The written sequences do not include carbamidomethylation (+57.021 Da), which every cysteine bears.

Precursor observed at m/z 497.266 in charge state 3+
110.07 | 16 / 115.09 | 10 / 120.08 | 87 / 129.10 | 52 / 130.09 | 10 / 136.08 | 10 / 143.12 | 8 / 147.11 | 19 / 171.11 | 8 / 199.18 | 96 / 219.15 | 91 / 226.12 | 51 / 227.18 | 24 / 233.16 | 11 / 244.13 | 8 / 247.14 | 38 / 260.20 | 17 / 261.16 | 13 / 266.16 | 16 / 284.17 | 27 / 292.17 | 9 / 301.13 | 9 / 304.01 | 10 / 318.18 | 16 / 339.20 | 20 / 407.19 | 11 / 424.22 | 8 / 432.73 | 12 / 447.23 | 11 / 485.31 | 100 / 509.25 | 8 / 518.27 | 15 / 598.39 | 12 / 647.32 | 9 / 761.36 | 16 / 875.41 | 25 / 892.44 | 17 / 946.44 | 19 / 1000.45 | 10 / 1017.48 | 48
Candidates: {"IIFVAANNEAYHK": "firm, 99%"}
Share of listed intensity explained: 72%; Bonds covered: 10 of 12; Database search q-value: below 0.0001; Residues whose order the peaks leave open: F3-V4
Labelled peaks: 199.18: a2, 219.15: int. FV-CO, 120.08: imm F, 129.10: y1-H2O, 1017.48: y9, 247.14: int. FV, 284.17: y2, 875.41: y7, 227.18: b2, 147.11: y1, 946.44: y8, 761.36: y6, 318.18: int. FVA, 266.16: y2-H2O, 110.07: imm H, 518.27: y4, 261.16: int. IF, 233.16: int. IF-CO, 447.23: y3, 130.09: y1-NH3, 136.08: imm Y, 1000.45: y9-NH3, 301.13: int. YH, 647.32: y5, 171.11: int. VA, 509.25: y9 2+, 143.12: int. VA-CO

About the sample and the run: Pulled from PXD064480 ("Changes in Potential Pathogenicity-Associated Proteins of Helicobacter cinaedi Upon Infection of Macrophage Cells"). Origin (species): Helicobacter cinaedi CCUG 18818 = ATCC BAA-847. Recorded for this sample: strain: ATCC BAA-847. Proteins were cut into peptides with trypsin. For these measurements the instrument was Q Exactive HF.